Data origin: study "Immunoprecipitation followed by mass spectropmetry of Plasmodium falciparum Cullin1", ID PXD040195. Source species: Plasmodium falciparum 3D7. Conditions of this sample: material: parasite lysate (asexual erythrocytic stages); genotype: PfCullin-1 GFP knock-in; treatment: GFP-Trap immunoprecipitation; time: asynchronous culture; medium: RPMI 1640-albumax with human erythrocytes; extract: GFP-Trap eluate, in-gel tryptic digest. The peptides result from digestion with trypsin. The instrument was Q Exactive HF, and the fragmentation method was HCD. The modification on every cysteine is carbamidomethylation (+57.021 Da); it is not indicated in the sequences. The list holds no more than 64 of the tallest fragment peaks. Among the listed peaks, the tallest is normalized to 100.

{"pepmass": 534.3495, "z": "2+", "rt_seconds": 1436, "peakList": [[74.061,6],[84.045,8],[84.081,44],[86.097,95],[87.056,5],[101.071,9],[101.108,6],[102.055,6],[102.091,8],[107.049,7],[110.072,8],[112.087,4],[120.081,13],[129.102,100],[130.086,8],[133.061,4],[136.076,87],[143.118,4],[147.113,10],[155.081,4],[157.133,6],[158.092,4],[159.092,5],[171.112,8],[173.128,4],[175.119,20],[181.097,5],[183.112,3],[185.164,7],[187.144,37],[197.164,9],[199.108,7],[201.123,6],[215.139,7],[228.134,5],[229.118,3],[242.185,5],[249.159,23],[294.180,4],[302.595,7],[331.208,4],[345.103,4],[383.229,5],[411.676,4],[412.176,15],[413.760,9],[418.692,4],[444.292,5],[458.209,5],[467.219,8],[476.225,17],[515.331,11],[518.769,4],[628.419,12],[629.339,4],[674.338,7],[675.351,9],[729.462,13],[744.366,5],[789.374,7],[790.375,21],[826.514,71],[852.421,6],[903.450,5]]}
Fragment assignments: 86.097: imm(L/I); 826.514: y8; 84.081: imm(K-NH3); 175.119: y1; 729.462: y7; 628.419: y6; 515.331: y5; 413.760: y8++; 74.061: imm(T); 101.108: a1; 242.185: b2; 383.229: int PTLA; 444.292: y4; 331.208: y3; 158.092: y1-NH3; 112.087: imm(R-NH3)
What it could be: {"KIPTLAIGVR": "99%"}
Molecular formula: C49H90N14O12
Share of listed intensity explained: 36%
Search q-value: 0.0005
Species: Plasmodium falciparum
Measured neutral mass: 1066.684 Da
Stretches of unproven order: K1-I2, G8-V9